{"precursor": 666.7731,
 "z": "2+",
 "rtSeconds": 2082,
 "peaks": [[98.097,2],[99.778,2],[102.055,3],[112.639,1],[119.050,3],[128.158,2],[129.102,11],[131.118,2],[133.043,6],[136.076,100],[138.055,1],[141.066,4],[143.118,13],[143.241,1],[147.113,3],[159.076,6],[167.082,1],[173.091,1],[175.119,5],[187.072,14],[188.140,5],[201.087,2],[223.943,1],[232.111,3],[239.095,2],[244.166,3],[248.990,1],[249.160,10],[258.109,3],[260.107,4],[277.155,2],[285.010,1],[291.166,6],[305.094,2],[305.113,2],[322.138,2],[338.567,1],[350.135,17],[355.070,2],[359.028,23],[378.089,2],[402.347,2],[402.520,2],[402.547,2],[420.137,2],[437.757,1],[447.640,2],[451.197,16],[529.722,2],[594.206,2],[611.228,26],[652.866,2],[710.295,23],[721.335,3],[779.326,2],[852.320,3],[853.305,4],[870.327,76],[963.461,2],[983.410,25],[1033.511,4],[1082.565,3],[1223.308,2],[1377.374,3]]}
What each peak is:
147.113 → y(1)
291.166 → y(3)
451.197 → y(4)
611.228 → y(5)
710.295 → y(6)
870.327 → y(7)
983.410 → y(8)
187.072 → b(2)
350.135 → b(3)
129.102 → y(1)-H2O
594.206 → y(5)-NH3
852.320 → y(7)-H2O
853.305 → y(7)-NH3
159.076 → a(2)
322.138 → a(3)
232.111 → int(C(+57.02)V-CO)
249.160 → int(YL-CO)
260.107 → int(C(+57.02)V)
277.155 → int(YL)
305.094 → int(C(+57.02)GS)
378.089 → int(C(+57.02)C(+57.02)G)
420.137 → int(C(+57.02)VC(+57.02))
102.055 → imm(E)
133.043 → imm(C(cam))
136.076 → imm(Y)
Candidate sequences:
1. GEYLC(+57.02)VC(+57.02)C(+57.02)GSK (prob. 0.99)
Modified residues: carbamidomethylation on C5, carbamidomethylation on C7 and carbamidomethylation on C8 | Formula: C53H85N15O19S3 | Theoretical neutral mass: 1331.5308 Da | Mass error: +0.6 ppm | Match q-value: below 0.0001 | Observed mass: 1331.532 Da

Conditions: Organism of origin: Schistosoma mansoni. Conditions of this sample: material: esophageal fragment; time: adult, 45 days after mouse infection. Enzymatic digestion was performed using trypsin.